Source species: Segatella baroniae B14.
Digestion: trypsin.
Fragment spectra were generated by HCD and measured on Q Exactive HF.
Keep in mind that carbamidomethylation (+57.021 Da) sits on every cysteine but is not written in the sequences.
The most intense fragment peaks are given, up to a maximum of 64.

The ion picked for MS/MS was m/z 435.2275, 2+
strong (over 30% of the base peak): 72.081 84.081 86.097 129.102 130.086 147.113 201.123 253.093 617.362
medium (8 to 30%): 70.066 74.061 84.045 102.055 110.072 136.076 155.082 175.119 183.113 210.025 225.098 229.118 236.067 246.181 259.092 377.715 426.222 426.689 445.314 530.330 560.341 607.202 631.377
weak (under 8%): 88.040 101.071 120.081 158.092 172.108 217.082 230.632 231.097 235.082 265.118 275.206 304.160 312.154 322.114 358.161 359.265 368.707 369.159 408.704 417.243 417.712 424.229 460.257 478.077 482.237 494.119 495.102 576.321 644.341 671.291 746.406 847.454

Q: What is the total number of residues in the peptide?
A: Residue count: 7.

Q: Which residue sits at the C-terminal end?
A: Arginine, i.e. R.

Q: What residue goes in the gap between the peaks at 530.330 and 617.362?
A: They sit 87.032 apart, and that matches serine (S) (residue mass 87.032).

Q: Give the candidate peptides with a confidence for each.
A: DHSIIER, 0.99

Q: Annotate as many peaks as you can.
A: 84.05 -> Imm-E-H2O, 86.10 -> Imm-L/I, 88.04 -> a1, 102.06 -> Imm-E, 110.07 -> Imm-H, 158.09 -> y1-NH3, 175.12 -> y1, 225.10 -> a2, 235.08 -> b2-H2O, 253.09 -> b2, 304.16 -> y2, 322.11 -> b3-H2O, 368.71 -> y6-H2O++, 377.72 -> y6++, 417.24 -> y3, 426.22 -> parent-H2O++, 530.33 -> y4, 617.36 -> y5